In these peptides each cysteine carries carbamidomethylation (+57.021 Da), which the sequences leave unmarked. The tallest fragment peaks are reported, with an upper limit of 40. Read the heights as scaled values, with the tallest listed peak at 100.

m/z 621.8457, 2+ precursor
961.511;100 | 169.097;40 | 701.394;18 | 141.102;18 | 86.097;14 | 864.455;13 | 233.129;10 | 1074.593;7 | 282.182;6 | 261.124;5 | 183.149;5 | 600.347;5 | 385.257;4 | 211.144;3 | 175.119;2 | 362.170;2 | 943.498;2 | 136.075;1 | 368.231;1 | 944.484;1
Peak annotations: 175.119 = y1, 385.257 = y3, 600.347 = y5, 701.394 = y6, 864.455 = y7, 961.511 = y8, 1074.593 = y9, 169.097 = b2, 282.182 = b3, 368.231 = y3-NH3, 943.498 = y8-H2O, 944.484 = y8-NH3, 141.102 = a2, 183.149 = int. PI-CO, 211.144 = int. PI, 233.129 = int. PY-CO, 261.124 = int. PY, 362.170 = int. PYT, 86.097 = Imm-L/I, 136.075 = Imm-Y
Rank 1: APIPYTSQPLR (99%)
Modified residues: none; Molecular formula: C57H91N15O16; Theoretical neutral mass: 1241.6768 Da; Bond coverage: 7 of 10; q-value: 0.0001

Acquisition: Sample species: Verticillium dahliae JR2. Sample details: strain: JR2; material: mycelium; medium: potato dextrose medium; time: 72 h growth; extract: GFP-Trap affinity pull-down. Proteolysis: trypsin. Which instrument? Q Exactive HF. Peaks come from MaxQuant's processed lists, in which most multiply charged fragments are given as 1+.